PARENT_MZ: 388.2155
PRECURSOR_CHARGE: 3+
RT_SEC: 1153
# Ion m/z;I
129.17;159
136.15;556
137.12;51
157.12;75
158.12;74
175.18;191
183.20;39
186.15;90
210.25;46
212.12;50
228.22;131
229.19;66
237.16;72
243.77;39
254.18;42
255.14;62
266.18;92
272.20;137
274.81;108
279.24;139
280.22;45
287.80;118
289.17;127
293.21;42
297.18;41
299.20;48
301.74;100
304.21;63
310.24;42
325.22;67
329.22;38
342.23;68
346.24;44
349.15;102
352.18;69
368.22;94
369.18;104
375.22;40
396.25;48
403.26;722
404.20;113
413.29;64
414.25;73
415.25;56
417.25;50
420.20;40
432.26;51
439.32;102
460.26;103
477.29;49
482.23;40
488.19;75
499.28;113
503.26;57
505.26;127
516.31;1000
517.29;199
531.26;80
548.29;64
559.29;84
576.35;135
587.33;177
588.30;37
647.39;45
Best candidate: VKANYALNNR (high)
Chemical formula: C50H83N17O15
Theoretical neutral mass: 1161.6255 Da
Share of listed intensity explained: 55%
Bond coverage: 8 of 9
Residues the ladder does not order: V1-K2
Fragment matches: 136.15 immonium Y | 157.12 y1-H2O | 175.18 y1 | 228.22 b2 | 272.20 y2-NH3 | 289.17 y2 | 299.20 b3 | 396.25 b4-NH3 | 403.26 y3 | 404.20 y3 M+1 | 413.29 b4 | 499.28 y4-NH3 | 516.31 y4 | 517.29 y4 M+1 | 576.35 b5 | 587.33 y5 | 588.30 y5 M+1 | 647.39 b6

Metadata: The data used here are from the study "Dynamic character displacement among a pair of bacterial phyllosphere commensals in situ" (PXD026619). Species in the dataset: Rhizobium sp. Leaf68 and Sphingomonas sp. Leaf257. Digestion enzyme: trypsin. Run on Orbitrap Fusion, fragmented with HCD. Fragment m/z values are accurate only to about 0.5.